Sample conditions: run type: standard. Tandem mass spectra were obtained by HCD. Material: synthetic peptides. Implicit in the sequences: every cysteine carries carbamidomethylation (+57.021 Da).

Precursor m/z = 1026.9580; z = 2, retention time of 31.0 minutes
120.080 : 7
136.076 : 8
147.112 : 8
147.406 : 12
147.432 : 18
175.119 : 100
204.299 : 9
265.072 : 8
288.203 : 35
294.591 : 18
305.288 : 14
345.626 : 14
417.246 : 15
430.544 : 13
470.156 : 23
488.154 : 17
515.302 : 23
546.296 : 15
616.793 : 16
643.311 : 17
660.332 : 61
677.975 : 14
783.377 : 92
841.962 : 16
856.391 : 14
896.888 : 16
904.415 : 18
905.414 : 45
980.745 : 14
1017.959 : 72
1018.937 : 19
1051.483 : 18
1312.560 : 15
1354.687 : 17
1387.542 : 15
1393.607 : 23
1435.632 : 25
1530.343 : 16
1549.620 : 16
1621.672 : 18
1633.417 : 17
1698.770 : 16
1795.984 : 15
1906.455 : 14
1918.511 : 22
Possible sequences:
1. QDEDISASRFEDNEELR (secure)
Mods: none; Elemental formula: C83H129N25O36; Calculated mass: 2051.9032 Da; Precursor mass error: -0.9 ppm; Bond coverage: 9 of 16; Order taken from the database: Q1-D2, E3-D4, I5-R9, E11-D12
What each peak is: y1 (175.12), y2 (288.20), y3 (417.25), y4 (546.30), y5 (660.33), y7 (904.42), y8 (1051.48), y13++ (783.38), y15++ (905.41), b4 (488.15), b12 (1393.61), y5-NH3 (643.31), y12-NH3 (1435.63), y15-NH3++ (896.89), b4-H2O (470.16), p-H2O++ (1017.96), immonium F (120.08)